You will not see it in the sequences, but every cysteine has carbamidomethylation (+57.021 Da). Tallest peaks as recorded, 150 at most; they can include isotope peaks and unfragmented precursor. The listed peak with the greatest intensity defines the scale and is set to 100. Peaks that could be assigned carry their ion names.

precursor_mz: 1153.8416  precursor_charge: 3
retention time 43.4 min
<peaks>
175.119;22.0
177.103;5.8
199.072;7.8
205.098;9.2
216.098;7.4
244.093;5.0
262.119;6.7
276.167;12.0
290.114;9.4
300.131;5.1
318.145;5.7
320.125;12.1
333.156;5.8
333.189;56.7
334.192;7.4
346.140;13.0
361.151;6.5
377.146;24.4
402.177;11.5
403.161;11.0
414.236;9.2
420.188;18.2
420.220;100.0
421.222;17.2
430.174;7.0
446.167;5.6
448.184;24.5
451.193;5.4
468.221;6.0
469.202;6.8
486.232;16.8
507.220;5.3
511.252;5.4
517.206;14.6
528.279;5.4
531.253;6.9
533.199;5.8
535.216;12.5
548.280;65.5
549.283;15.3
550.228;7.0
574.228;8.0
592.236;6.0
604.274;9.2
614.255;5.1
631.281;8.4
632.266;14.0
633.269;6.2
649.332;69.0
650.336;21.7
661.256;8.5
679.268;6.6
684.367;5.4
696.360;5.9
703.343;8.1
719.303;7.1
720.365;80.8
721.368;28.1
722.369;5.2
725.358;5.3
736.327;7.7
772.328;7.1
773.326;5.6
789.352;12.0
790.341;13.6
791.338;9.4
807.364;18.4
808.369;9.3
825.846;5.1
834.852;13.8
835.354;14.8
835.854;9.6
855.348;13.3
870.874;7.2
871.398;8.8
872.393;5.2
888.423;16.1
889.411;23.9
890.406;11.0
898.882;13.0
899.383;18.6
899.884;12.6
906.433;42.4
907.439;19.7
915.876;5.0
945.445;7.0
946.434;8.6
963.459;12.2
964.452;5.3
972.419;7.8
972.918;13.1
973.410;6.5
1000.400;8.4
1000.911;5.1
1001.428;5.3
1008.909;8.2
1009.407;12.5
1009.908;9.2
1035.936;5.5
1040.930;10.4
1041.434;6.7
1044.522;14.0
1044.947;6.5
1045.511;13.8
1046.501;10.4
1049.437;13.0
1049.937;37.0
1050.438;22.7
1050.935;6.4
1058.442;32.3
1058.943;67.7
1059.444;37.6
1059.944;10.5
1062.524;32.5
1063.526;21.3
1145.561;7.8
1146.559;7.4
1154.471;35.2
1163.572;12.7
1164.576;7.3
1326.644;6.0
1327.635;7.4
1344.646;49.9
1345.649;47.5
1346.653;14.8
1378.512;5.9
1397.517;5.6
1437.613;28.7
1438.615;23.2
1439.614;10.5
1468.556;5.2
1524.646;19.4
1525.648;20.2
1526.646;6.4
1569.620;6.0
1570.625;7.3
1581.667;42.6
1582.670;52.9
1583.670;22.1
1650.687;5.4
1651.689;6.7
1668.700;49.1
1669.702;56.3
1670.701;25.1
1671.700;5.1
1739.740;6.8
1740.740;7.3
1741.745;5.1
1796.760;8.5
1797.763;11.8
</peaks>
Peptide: no reliable match

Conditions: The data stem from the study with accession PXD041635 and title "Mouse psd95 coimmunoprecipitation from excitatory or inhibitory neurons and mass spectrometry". The biological material was derived from Mus musculus. The study identifies PSD95-associated proteins in excitatory versus inhibitory neurons of mouse brain. A Cre-dependent PSD95-GFP knock-in was expressed in CaMKII-positive excitatory or vGAT-positive inhibitory neurons, and PSD95 complexes were pulled down with a GFP nanobody for proteomic analysis. Recorded for this sample: genotype: PSD95-GFP knock-in, Cre in CaMKII excitatory neurons; neuron type: excitatory; extract: GFP nanobody pull-down of PSD95 complexes. Protein cleavage by trypsin. Fragmentation by HCD; spectra measured on LTQ.